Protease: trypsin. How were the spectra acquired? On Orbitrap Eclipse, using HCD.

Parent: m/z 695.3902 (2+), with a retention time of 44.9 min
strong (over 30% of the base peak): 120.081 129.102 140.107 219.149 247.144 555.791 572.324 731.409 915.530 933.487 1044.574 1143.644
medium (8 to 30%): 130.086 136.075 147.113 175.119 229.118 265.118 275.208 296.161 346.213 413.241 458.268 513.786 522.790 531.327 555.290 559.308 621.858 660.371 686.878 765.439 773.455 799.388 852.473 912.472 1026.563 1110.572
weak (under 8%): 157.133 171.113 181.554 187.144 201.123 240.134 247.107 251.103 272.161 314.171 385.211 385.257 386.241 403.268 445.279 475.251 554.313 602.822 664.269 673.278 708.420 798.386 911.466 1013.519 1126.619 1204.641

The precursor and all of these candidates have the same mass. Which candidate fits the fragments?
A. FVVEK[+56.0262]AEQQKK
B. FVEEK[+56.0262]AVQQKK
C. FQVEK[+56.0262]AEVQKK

A

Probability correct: 90%
Ions assigned:
120.081	imm. F
129.102	y1-H2O
130.086	y1-NH3
147.113	y1
201.123	VE-CO internal
219.149	a2
229.118	VE internal
247.144	b2
275.208	y2
296.161	EK[+56.0262]-H2O internal
314.171	EK[+56.0262] internal
346.213	b3
385.211	EK[+56.0262]A internal
385.257	y3-H2O
386.241	y3-NH3
403.268	y3
413.241	VEK[+56.0262] internal
458.268	y7++
475.251	b4
513.786	y8-H2O++
522.790	y8++
531.327	y4
572.324	y9++
621.858	y10++
660.371	y5
686.878	precursor-NH3++
731.409	y6
915.530	y7
1026.563	y8-H2O
1044.574	y8
1126.619	y9-NH3
1143.644	y9